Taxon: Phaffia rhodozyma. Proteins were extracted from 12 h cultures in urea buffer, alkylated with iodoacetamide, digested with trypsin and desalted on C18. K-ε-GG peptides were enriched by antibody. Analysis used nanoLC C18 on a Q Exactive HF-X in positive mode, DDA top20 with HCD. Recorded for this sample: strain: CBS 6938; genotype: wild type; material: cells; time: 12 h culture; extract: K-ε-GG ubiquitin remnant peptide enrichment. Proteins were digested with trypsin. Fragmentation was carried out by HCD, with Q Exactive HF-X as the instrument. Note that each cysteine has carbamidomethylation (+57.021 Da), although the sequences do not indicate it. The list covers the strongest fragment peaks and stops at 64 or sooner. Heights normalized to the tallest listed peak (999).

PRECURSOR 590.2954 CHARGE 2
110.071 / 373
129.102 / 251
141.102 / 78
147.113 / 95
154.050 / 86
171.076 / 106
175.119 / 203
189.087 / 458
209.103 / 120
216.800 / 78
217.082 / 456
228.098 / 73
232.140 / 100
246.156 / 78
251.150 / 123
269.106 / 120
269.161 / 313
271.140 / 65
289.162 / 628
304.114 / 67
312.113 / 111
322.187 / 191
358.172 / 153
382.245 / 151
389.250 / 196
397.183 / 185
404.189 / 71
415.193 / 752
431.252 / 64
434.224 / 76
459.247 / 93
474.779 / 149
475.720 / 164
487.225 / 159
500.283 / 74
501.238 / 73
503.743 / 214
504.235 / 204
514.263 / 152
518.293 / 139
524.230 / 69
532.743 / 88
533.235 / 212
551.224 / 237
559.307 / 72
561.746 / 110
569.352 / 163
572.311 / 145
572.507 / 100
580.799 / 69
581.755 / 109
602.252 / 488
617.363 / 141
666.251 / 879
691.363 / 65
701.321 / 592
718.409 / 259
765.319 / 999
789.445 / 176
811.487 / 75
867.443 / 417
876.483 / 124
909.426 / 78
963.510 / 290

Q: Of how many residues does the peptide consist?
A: It has 10 residues.

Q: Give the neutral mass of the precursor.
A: Subtract 1.00728 from the m/z and multiply the result by 2: 1178.576 Da.

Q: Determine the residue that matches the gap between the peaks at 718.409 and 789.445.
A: The two peaks differ by 71.036; this matches alanine (A), residue mass 71.037.

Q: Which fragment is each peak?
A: 147.113 y1 | 389.250 y2 | 518.293 y3 | 617.363 y4 | 718.409 y5 | 789.445 y6 | 876.483 y7 | 963.510 y8 | 217.082 b2 | 304.114 b3 | 129.102 y1-H2O | 500.283 y3-H2O | 189.087 a2

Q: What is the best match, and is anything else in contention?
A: SESSATVEK[+114.0429]K
Conf.: 0.99
Alternatives: none in contention